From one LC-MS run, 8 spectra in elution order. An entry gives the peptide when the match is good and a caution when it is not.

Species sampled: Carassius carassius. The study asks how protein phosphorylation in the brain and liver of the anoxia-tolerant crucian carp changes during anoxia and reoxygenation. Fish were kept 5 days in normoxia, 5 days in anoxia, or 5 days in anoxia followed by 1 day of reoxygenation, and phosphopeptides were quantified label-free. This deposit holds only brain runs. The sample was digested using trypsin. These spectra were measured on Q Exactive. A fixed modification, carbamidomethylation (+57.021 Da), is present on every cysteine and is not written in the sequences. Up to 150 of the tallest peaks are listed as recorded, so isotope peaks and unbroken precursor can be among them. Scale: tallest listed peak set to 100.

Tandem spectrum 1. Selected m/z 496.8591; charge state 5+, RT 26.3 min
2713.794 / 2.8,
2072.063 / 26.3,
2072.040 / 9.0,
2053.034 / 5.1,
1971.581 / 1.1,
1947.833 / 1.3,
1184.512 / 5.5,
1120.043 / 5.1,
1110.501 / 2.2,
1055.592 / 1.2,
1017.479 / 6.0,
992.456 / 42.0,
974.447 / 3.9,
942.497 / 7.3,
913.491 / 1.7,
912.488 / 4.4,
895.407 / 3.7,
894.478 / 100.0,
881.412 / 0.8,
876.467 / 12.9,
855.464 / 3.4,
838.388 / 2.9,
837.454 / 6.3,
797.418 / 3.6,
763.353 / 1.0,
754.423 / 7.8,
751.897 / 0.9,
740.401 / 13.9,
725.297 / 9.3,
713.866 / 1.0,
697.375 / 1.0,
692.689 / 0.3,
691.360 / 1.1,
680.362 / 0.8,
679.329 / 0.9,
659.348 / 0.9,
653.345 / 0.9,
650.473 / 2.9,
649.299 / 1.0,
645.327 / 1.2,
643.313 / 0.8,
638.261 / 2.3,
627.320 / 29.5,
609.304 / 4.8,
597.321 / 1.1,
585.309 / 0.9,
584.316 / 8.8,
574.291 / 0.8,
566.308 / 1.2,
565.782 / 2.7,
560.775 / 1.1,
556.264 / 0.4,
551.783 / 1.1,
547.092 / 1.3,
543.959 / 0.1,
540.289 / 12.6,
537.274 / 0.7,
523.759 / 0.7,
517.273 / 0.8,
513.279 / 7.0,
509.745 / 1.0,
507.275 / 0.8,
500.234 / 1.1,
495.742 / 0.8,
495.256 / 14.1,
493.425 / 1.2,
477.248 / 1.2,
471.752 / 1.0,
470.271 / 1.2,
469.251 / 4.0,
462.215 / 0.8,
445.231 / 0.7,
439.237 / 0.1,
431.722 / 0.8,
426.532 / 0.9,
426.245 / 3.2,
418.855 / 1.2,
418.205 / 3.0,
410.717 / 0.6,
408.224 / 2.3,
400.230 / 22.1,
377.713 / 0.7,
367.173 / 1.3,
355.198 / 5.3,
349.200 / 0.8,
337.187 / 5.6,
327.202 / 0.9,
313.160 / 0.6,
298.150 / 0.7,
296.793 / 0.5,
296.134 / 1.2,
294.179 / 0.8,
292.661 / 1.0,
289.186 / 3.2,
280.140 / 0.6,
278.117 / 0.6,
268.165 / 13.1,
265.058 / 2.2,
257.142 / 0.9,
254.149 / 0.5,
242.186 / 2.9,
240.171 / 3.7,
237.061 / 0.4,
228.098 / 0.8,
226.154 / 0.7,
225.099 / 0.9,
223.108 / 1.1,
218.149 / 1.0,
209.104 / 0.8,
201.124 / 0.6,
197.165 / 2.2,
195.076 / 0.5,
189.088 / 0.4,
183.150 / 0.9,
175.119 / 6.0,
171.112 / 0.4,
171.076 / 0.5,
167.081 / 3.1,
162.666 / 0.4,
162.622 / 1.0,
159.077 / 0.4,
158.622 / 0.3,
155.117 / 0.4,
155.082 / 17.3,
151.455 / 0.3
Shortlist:
  LKPS[Phospho]PTKQQAEHLSTGLASHAAK (0.80)
  LKPSPT[Phospho]KQQAEHLSTGLASHAAK (0.10)
The fragments leave the site open.
Protein match: FERM, ARHGEF and pleckstrin domain-containing protein 1 (LOC113100298, A0A6P6PJG5)
Interpreted peaks under the best match: 201.124 [y2-NH3] | 218.149 [y2] | 242.186 [b2] | 257.142 [y5^2+] | 289.186 [y3] | 292.661 [y6^2+] | 349.200 [y7^2+] | 377.713 [y8^2+] | 426.245 [y4] | 471.752 [y10^2+] | 513.279 [y5] | 566.308 [y6-H2O] | 584.316 [y6] | 680.362 [y7-NH3] | 751.897 [y15-H2O^2+] | 754.423 [y8] | 837.454 [y9-H2O] | 855.464 [y9] | 942.497 [y10] | 1055.592 [y11] | 1120.043 [y21^2+]

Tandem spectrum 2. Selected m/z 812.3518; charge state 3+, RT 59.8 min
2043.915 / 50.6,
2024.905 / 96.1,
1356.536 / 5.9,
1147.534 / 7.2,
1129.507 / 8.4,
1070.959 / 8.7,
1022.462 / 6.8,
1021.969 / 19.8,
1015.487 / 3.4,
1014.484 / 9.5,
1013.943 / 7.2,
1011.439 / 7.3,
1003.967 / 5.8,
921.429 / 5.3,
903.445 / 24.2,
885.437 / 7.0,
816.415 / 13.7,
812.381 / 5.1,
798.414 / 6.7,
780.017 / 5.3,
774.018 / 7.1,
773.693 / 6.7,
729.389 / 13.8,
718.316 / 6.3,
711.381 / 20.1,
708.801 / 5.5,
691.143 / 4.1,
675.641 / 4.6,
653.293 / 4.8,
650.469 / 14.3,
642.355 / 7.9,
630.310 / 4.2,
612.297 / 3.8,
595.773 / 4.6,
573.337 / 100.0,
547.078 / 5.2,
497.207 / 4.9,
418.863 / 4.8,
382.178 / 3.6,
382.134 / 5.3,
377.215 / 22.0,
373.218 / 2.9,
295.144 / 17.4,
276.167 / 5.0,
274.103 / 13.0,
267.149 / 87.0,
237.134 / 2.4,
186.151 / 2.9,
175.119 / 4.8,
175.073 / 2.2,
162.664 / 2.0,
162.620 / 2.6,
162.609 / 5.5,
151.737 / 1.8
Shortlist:
  FFSDALKDHEDESSSS[Phospho]PVTTR (0.95)
Chemical formula: C100H152N27O42P | Bonds covered: 9 of 20 | Order not fixed by the main ion series: A5-E10, E12-S16, P17-V18
Interpreted peaks: 175.073 [SS internal] | 175.119 [y1] | 267.149 [a2] | 274.103 [SDA internal] | 276.167 [y2] | 295.144 [b2] | 377.215 [y3] | 382.134 [DHE internal] | 382.178 [b3] | 497.207 [b4] | 573.337 [y5] | 595.773 [b10^2+] | 642.355 [y6-H3PO4] | 653.293 [b11^2+] | 708.801 [b12-H2O^2+] | 729.389 [y7-H3PO4] | 816.415 [y8-H3PO4] | 903.445 [y9-H3PO4] | 1021.969 [y19-H3PO4^2+] | 1070.959 [y19^2+] | 1147.534 [y11-H3PO4] | 1356.536 [y12-H2O]

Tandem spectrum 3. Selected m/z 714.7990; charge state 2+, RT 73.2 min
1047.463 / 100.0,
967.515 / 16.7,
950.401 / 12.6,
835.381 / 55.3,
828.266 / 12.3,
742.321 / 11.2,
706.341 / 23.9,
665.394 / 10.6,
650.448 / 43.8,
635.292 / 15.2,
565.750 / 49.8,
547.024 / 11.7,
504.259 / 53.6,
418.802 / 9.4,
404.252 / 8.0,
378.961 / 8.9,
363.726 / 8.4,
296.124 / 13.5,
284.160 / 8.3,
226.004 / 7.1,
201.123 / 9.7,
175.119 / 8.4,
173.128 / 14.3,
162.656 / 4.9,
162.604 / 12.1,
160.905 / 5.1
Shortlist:
  TVT[Phospho]PDEAMPTMR (0.99)
Chemical formula: C55H94N15O23PS2 | Bonds covered: 8 of 11 | Order not fixed by the main ion series: T1-V2, P9-M11
Interpreted peaks: 173.128 [a2] | 175.119 [y1] | 201.123 [b2] | 284.160 [b3-H3PO4] | 504.259 [y4] | 565.750 [y10-H3PO4^2+] | 635.292 [y5] | 706.341 [y6] | 835.381 [y7] | 950.401 [y8] | 1047.463 [y9]

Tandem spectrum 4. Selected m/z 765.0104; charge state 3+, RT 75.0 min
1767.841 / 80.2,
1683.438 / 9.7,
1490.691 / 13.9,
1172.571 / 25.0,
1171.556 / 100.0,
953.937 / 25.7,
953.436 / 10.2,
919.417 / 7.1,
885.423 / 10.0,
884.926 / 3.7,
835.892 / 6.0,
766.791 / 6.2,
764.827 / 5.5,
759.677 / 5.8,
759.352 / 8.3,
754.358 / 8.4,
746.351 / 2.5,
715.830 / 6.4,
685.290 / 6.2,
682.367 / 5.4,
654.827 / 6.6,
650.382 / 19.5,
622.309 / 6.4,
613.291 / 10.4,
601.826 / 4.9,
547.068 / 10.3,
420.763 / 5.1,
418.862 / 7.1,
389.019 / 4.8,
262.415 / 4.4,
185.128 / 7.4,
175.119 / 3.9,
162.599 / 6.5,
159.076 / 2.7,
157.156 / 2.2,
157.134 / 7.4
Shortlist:
  IASSS[Phospho]PYQAHPSVEHWFNR (0.45)
  IAS[Phospho]SSPYQAHPSVEHWFNR (0.35)
  IASS[Phospho]SPYQAHPSVEHWFNR (0.15)
The fragments leave the site open.
Interpreted peaks under the best match: 157.134 [a2] | 159.076 [AS internal] | 175.119 [y1] | 185.128 [b2] | 622.309 [y4] | 654.827 [y10^2+] | 754.358 [y12^2+] | 835.892 [y13^2+] | 953.937 [b17-H3PO4^2+] | 1171.556 [y9] | 1490.691 [y12-NH3] | 1767.841 [y14]

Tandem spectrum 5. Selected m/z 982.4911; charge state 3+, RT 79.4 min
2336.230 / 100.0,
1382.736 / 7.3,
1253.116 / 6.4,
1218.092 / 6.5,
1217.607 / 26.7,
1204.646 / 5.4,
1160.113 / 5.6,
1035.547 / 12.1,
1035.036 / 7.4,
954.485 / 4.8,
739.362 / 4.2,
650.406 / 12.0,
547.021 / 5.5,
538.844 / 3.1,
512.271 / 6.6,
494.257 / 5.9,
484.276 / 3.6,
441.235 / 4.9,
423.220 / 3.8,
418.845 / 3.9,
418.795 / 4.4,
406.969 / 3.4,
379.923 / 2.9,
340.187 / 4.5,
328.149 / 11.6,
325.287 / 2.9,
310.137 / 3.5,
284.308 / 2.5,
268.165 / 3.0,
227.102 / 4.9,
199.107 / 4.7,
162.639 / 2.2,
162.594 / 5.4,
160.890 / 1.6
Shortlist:
  TPELAPVAPSATDSKPVSEFRPAS[Phospho]PVSK (0.30)
  TPELAPVAPSATDSKPVSEFRPASPVS[Phospho]K (0.15)
  TPELAPVAPSATDSKPVS[Phospho]EFRPASPVSK (0.05)
The fragments leave the site open.
Interpreted peaks under the best match: 199.107 [b2] | 227.102 [PE internal] | 268.165 [APV internal] | 310.137 [b3-H2O] | 328.149 [b3] | 340.187 [PEL internal] | 423.220 [b4-H2O] | 441.235 [b4] | 484.276 [a5] | 494.257 [b5-H2O] | 512.271 [b5] | 1035.036 [y20-H3PO4^2+] | 1035.547 [y20-H3PO4^2+ M+1] | 1217.607 [y23^2+] | 1253.116 [y24^2+] | 1382.736 [y13-H3PO4] | 2336.230 [y23-H3PO4]

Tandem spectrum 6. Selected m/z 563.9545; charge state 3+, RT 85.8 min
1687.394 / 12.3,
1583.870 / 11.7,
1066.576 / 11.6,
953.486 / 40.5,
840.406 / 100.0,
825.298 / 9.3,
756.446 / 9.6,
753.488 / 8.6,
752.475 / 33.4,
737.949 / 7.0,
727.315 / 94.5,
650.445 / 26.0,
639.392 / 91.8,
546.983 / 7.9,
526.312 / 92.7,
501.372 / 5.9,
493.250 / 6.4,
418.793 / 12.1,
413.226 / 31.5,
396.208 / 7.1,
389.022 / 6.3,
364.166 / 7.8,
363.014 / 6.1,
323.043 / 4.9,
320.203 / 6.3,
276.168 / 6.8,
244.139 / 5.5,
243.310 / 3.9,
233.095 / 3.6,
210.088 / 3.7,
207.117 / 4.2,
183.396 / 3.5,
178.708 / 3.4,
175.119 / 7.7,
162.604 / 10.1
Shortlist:
  SRPAS[Phospho]MDLLLLHTR (0.85)
  S[Phospho]RPASMDLLLLHTR (0.15)
The fragments leave the site open.
Chemical formula: C69H121N22O23PS | Bonds covered: 8 of 13 | Order not fixed by the main ion series: S1-R2, P3-D7
Interpreted peaks under the best match: 175.119 [y1] | 207.117 [y3^2+] | 244.139 [b2] | 276.168 [y2] | 320.203 [y5^2+] | 364.166 [b7-H3PO4^2+] | 413.226 [y3] | 526.312 [y4] | 639.392 [y5] | 727.315 [b7-H3PO4] | 752.475 [y6] | 825.298 [b7] | 840.406 [b8-H3PO4] | 953.486 [b9-H3PO4] | 1066.576 [b10-H3PO4]

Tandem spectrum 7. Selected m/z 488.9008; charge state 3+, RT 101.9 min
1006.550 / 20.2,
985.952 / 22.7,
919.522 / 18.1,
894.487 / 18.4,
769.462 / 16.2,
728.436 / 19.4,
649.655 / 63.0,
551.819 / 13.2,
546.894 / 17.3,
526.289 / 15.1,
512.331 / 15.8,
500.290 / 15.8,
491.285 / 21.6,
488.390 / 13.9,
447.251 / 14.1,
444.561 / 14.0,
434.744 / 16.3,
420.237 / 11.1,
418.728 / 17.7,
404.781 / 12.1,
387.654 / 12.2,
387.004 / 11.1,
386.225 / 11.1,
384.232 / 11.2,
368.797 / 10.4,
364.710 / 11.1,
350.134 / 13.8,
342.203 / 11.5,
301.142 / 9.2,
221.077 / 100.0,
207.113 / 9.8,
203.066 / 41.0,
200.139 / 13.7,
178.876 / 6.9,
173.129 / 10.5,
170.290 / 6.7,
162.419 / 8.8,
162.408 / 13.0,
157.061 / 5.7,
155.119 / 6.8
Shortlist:
  NLRKSFAS[Phospho]LFSD (0.50)
  NLRKS[Phospho]FASLFSD (0.40)
The fragments leave the site open.
Interpreted peaks under the best match: 200.139 [a2] | 203.066 [y2-H2O] | 221.077 [y2] | 350.134 [y3-H2O] | 364.710 [b6-H2O^2+] | 384.232 [b3] | 500.290 [b9-H3PO4^2+] | 512.331 [b4]

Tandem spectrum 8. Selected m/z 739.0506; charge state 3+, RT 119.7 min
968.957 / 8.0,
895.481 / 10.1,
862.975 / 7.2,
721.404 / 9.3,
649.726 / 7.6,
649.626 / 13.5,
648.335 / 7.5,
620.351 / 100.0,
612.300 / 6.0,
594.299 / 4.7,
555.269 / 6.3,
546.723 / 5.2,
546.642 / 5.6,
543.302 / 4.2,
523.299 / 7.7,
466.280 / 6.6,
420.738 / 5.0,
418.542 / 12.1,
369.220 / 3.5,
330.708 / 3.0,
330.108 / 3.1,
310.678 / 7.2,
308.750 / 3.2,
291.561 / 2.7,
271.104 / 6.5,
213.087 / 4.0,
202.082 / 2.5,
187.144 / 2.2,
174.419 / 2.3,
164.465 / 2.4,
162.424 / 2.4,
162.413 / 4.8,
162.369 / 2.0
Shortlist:
  SNS[Phospho]VEIIKESLTLTPGPPPR (0.40)
  SNSVEIIKESLT[Phospho]LTPGPPPR (0.25)
  SNSVEIIKES[Phospho]LTLTPGPPPR (0.20)
The fragments leave the site open.
Interpreted peaks under the best match: 202.082 [b2] | 271.104 [b3-H3PO4] | 310.678 [y6^2+] | 369.220 [y3] | 466.280 [y4] | 523.299 [y5] | 612.300 [b6-H3PO4] | 620.351 [y6] | 721.404 [y7]